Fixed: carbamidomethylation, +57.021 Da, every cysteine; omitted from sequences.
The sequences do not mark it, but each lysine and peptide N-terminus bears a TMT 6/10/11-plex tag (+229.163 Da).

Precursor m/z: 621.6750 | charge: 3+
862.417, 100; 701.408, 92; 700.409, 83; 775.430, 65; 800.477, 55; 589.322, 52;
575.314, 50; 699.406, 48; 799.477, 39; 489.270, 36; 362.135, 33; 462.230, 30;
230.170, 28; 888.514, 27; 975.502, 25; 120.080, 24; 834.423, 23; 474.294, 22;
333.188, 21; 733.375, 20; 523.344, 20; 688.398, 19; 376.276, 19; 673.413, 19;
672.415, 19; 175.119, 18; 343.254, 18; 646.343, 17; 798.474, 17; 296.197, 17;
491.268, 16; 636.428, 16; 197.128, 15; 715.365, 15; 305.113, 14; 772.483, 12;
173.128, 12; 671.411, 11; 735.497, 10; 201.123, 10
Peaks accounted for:
173.128 int LS-CO
175.119 y1
201.123 int LS
230.170 whole tag
333.188 y3
343.254 b1
462.230 y4
474.294 b2
575.314 y5
589.322 b3
646.343 b4
688.398 y6
715.365 b5-H2O
733.375 b5
775.430 y7
834.423 a6
862.417 b6
888.514 y8
975.502 b7
Best match: LMDGSEILSLLESAR (99%)
Modifications: only the fixed ones; Calculated mass: 1862.0022 Da; Share of listed intensity explained: 48%; Measured neutral mass: 1862.003 Da; Residues whose order the peaks leave open: S13-A14

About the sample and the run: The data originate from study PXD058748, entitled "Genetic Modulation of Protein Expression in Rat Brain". Species sampled: Rattus norvegicus. Recorded for this sample: material: whole brain. Proteins were subjected to digestion with trypsin. Mass spectrometer Orbitrap Fusion, fragmentation HCD.